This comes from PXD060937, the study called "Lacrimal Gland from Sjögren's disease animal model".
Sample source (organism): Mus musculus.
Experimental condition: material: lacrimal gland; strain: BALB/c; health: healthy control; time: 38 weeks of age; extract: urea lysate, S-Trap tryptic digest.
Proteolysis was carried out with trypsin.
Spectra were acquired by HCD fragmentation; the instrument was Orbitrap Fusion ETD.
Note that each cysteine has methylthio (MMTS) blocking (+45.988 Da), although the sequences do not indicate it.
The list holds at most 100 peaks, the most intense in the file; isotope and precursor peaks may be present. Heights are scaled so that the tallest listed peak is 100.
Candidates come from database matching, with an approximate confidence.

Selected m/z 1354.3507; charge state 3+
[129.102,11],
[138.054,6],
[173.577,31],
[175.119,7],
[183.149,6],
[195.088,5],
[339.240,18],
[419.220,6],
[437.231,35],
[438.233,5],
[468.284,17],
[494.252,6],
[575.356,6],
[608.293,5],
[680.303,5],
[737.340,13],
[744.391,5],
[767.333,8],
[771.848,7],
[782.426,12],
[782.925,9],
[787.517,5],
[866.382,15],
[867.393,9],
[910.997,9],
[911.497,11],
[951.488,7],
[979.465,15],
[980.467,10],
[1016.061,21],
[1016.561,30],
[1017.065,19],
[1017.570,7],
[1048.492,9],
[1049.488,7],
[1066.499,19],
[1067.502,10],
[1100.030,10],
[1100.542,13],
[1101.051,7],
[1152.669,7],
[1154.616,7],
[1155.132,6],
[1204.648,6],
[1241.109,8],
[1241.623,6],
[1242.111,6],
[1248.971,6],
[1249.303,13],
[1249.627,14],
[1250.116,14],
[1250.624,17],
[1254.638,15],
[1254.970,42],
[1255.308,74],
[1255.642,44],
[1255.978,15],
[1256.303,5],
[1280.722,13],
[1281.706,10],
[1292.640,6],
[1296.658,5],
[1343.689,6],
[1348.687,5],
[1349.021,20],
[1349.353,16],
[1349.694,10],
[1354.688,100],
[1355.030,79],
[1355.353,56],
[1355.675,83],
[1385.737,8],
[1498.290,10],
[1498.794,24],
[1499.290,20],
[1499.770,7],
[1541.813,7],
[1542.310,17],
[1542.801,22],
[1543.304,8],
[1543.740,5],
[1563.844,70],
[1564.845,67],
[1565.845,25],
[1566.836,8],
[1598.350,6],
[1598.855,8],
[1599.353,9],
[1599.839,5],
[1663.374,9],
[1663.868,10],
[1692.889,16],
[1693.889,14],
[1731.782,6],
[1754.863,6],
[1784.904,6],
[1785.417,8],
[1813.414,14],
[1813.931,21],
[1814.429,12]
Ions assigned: 175.119 (y1), 195.088 (HG internal), 339.240 (PLK internal), 419.220 (b3-18), 437.231 (b3), 438.233 (b3 iso1), 468.284 (EPLK internal), 494.252 (b4), 575.356 (y5), 608.293 (b5), 737.340 (b6), 771.848 (b13^2), 782.426 (y15^2), 782.925 (y15^2 iso1), 787.517 (y7), 866.382 (b7), 910.997 (y17^2), 911.497 (y17^2 iso1), 979.465 (b8), 980.467 (b8 iso1), 1016.061 (y19^2), 1016.561 (y19^2 iso1), 1017.065 (y19^2 iso2), 1017.570 (y19^2 iso3), 1048.492 (b9-18), 1049.488 (b9-18 iso1), 1066.499 (b9), 1067.502 (b9 iso1), 1152.669 (y10), 1241.109 (b21-17^2), 1254.638 (y34^3), 1254.970 (y34^3 iso1), 1255.308 (y34^3 iso2), 1255.642 (y34^3 iso3), 1280.722 (y12), 1348.687 (precursor-17^3), 1349.021 (precursor-17^3 iso1), 1349.353 (precursor-17^3 iso2), 1349.694 (precursor-17^3 iso3), 1498.290 (y27^2), 1498.794 (y27^2 iso1), 1499.290 (y27^2 iso2), 1541.813 (y28^2), 1542.310 (y28^2 iso1), 1542.801 (y28^2 iso2), 1543.304 (y28^2 iso3), 1563.844 (y15), 1564.845 (y15 iso1), 1565.845 (y15 iso2), 1566.836 (y15 iso3), 1598.350 (y29^2), 1598.855 (y29^2 iso1), 1599.353 (y29^2 iso2), 1692.889 (y16), 1693.889 (y16 iso1), 1754.863 (b15)
Proposed sequence: WLHGNEELSPESYLVFEPLKEPGEGATTYLVTSVLR
Assignment confidence: 0.99
Also possible: none in contention
Elemental formula: C186H282N44O58
Monoisotopic mass: 4060.0470 Da
Precursor mass error: -4.1 ppm
Share of listed intensity explained: 57%
Cleavages seen: 19 of 35
Precursor neutral mass: 4060.030 Da
Residues whose order the peaks leave open: W1-L2, P10-Y13, L14-V15, F16-E17, P18-L19, P22-E24, G25-A26, T27-Y29, L30-V31, T32-L35